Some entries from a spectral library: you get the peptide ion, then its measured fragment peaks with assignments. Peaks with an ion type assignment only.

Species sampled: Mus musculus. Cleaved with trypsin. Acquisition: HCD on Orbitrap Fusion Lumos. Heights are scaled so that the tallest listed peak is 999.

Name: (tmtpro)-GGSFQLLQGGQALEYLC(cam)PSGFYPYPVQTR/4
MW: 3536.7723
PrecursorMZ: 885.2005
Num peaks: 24
101.071 82 immonium Q
120.081 290 immonium F
136.076 228 immonium Y
186.088 102 internal QG
197.129 63 internal PV
242.114 81 internal PSG
355.235 64 internal QLL
419.257 95 b2
488.278 71 b3-H2O
506.288 284 b3
552.248 68 internal PSGFY
583.321 84 y5-NH3
600.348 441 y5
653.358 245 b4
781.416 808 b5
860.461 999 y7
894.503 468 b6
1007.586 347 b7
1023.528 184 y8
1135.644 201 b8
1170.589 140 y9
1227.612 138 y10
1314.651 107 y11
1411.702 528 y12
Confidence in the match: confident

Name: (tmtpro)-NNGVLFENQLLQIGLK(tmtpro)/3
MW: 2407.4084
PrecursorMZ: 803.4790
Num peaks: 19
101.071 71 immonium Q
120.081 438 immonium F
305.215 213 tag ion
451.321 956 y1
519.221 74 internal FENQ
564.405 213 y2
590.322 209 b3
621.427 999 y3
661.399 149 a4
689.391 878 b4
734.511 369 y4
785.449 79 b5-NH3
845.546 104 y5-NH3
862.572 137 y5
949.544 375 b6
975.654 97 y6
1078.587 332 b7
1192.625 127 b8
1320.689 102 b9
Confidence in the match: confident